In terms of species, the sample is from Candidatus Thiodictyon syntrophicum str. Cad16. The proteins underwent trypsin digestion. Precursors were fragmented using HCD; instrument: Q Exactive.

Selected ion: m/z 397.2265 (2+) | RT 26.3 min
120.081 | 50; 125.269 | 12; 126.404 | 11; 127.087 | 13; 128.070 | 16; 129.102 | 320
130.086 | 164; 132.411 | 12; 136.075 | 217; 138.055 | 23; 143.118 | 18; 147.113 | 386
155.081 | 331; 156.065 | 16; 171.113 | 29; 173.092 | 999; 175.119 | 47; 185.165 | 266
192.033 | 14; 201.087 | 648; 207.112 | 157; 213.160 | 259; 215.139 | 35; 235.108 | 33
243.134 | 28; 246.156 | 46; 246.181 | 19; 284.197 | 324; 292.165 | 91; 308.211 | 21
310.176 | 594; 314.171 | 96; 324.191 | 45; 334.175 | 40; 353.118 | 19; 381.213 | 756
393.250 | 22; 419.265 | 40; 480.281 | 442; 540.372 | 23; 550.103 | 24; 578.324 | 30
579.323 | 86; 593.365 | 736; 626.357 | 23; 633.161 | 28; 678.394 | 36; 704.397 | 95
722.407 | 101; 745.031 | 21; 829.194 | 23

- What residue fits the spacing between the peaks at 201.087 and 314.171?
  The observed gap, 113.084, agrees with the residue mass of leucine or isoleucine (L/I), 113.084.

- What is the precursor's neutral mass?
  A neutral mass of 792.438 Da follows from (m/z − 1.00728) × 2.

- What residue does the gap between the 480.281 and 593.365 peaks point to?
  The gap comes to 113.084. The residue that fits is leucine or isoleucine (L/I), residue mass 113.084.

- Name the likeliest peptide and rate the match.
  AELVAYK [99%]

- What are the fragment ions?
  y1-H2O	129.102
y1-NH3	130.086
immonium Y	136.075
int VA-CO	143.118
y1	147.113
int VA	171.113
a2	173.092
int LV-CO	185.165
b2	201.087
int AY-CO	207.112
int LV	213.160
int EL-CO	215.139
int AY	235.108
int EL	243.134
int LVA	284.197
y2-H2O	292.165
y2	310.176
b3	314.171
int VAY	334.175
y3	381.213
y4	480.281
y5	593.365
y6-H2O	704.397
y6	722.407

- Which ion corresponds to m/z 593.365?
  What appears at m/z 593.365 is y5, namely the last 5 residues (LVAYK), charge 1+.